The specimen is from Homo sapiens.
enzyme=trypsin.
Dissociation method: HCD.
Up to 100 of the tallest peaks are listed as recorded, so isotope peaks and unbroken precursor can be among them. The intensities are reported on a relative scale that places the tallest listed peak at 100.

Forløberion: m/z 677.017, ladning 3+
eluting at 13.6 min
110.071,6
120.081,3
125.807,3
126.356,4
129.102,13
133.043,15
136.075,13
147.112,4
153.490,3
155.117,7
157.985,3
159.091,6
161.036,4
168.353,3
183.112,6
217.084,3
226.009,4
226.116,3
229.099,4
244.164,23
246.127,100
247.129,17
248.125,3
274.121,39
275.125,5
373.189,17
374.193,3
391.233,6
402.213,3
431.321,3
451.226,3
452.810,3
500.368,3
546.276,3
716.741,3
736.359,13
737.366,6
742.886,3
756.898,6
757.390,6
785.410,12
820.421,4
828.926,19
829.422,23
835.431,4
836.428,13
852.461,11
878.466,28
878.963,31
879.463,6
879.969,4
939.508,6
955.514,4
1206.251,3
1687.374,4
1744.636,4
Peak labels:
ion	m/z
y1	147.112
y2	244.164
y3	391.233
y8	939.508
y13++	756.898
y14++	785.410
y15++	828.926
y16++	878.466
b2	274.121
b3	373.189
y1-H2O	129.102
a1	133.043
a2	246.127
int. PQ	226.116
Imm-H	110.071
Imm-F	120.081
Imm-W	159.091
a2 M+1	247.129
b2 M+1	275.125
b3 M+1	374.193
y15++ M+1	829.422
y16++ M+1	878.963
y16++ M+2	879.463
y16++ M+3	879.969
Top candidate: C[Carbamidomethyl]LVSGWGTTKSPQVHFPK
ID confidence: 99%
Elemental formula: C92H141N25O25S
Theoretical neutral mass: 2028.0251 Da
Backbone bonds with an ion: 8 of 17
Neutral mass: 2028.029 Da